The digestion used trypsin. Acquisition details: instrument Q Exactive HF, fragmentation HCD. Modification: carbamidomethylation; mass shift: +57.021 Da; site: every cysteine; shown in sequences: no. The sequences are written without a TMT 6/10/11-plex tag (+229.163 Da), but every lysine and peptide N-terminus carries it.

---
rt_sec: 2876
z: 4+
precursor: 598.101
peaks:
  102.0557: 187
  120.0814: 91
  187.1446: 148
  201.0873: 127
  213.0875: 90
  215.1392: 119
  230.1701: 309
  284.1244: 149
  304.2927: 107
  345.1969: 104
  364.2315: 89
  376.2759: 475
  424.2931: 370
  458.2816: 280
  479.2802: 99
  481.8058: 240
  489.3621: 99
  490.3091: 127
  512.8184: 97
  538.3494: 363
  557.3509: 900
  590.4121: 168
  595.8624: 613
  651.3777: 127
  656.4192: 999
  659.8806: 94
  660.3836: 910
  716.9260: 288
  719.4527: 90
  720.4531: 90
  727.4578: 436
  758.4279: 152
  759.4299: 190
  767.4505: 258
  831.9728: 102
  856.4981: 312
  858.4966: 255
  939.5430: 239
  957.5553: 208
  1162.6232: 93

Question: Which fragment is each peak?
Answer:
- y1, 376.2759
- y3(2+), 424.2931
- y4(2+), 481.8058
- y5(2+), 538.3494
- y6(2+), 595.8624
- y7(2+), 660.3836
- y8(2+), 716.9260
- y9(2+), 767.4505
- y10(2+), 831.9728
- b1, 345.1969
- b2, 458.2816
- b3, 557.3509
- b4, 656.4192
- b5, 727.4578
- b6, 856.4981
- b7, 957.5553
- y7-H2O(2+), 651.3777
- b7-H2O, 939.5430
- internal TL-CO, 187.1446
- internal AE, 201.0873
- internal TL, 215.1392
- imm(E), 102.0557
- whole tag, 230.1701

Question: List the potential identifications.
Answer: DIVVAETLEDLDKNK (99%)

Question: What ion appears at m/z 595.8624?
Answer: m/z 595.8624 corresponds to y6(2+), i.e. the last 6 residues (DLDKNK), charge 2+.

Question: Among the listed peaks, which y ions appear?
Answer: y1, y3, y4, y5, y6, y7, y8, y9 and y10.

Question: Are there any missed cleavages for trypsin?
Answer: 1 altogether: after K13.